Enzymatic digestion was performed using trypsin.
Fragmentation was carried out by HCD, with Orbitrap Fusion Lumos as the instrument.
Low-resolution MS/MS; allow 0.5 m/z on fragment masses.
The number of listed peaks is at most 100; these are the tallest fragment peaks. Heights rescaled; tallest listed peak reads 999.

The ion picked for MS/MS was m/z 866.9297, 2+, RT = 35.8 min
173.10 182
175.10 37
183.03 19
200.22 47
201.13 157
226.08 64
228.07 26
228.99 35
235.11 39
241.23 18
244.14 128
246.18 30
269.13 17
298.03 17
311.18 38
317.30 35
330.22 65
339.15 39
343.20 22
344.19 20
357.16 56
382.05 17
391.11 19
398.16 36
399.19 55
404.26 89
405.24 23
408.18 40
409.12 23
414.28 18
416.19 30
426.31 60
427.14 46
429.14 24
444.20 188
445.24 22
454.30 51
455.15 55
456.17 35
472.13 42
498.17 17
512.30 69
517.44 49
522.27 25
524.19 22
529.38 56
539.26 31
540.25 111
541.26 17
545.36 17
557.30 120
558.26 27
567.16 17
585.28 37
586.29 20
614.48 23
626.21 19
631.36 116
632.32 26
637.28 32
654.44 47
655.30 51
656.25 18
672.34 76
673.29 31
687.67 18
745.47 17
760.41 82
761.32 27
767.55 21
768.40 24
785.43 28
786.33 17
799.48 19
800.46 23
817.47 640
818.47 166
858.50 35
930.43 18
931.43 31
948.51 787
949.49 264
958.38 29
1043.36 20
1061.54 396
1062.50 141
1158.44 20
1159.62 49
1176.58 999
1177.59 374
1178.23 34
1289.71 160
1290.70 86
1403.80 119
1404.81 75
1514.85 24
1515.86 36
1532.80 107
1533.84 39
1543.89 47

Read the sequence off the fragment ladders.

The neutral mass is 1731.845 Da for the 2+ precursor at m/z 866.9297.

y ions read from the C-terminal end; the starting point is water plus a proton (19.018):
y1 175.10: +156.08 = R
y2 246.18: +71.08 = A
y3 317.30: +71.12 = A
y4 404.26: +86.96 = S
y5 517.44: +113.18 = L/I
y6 631.36: +113.92 = N
y7 760.41: +129.05 = E
y8 817.47: +57.06 = G
y9 948.51: +131.04 = M
y10 1061.54: +113.03 = L/I
y11 1176.58: +115.04 = D
y12 1289.71: +113.13 = L/I
y13 1403.80: +114.09 = N
y14 1532.80: +129.00 = E
Subtracting the last y ion from MH+: 200.05 = maybe A + E, or C + P, or L/I + S, or T + V; order not shown

Beginning at a proton (1.007), read the b ions from the N-terminus:
b2 201.13: +200.12 = maybe A + E, or C + P, or L/I + S, or T + V; order not shown
b3 330.22: +129.09 = E
b4 444.20: +113.98 = N
b5 557.30: +113.10 = L/I
b6 672.34: +115.04 = D
b7 785.43: +113.09 = L/I

That gives [200.12 Da]ENLDLMGENLSAAR; these steps do not settle the rest. I and L are not distinguished.

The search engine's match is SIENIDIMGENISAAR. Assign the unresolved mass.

200.12: SI, 200.116 by calculation
The peptide's calculated mass is 1731.846 Da.

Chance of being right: 0.99
Peaks accounted for: 175.10 y1, 246.18 y2, 317.30 y3, 404.26 y4, 517.44 y5, 631.36 y6, 760.41 y7, 817.47 y8, 948.51 y9, 1061.54 y10, 1176.58 y11, 1289.71 y12, 1403.80 y13, 1532.80 y14, 201.13 b2, 330.22 b3, 444.20 b4, 557.30 b5, 672.34 b6, 785.43 b7, 228.07 y2-H2O, 800.46 y8-NH3, 930.43 y9-H2O, 931.43 y9-NH3, 1159.62 y11-NH3, 426.31 b4-H2O, 539.26 b5-H2O, 540.25 b5-NH3, 654.44 b6-H2O, 655.30 b6-NH3, 768.40 b7-NH3, 173.10 a2, 416.19 a4, 529.38 a5, 405.24 y4 iso1, 445.24 b4 iso1, 541.26 b5-NH3 iso1, 558.26 b5 iso1, 632.32 y6 iso1, 656.25 b6-NH3 iso1, 673.29 b6 iso1, 761.32 y7 iso1, 786.33 b7 iso1, 818.47 y8 iso1, 949.49 y9 iso1, 1062.50 y10 iso1, 1177.59 y11 iso1, 1290.70 y12 iso1, 1404.81 y13 iso1, 1533.84 y14 iso1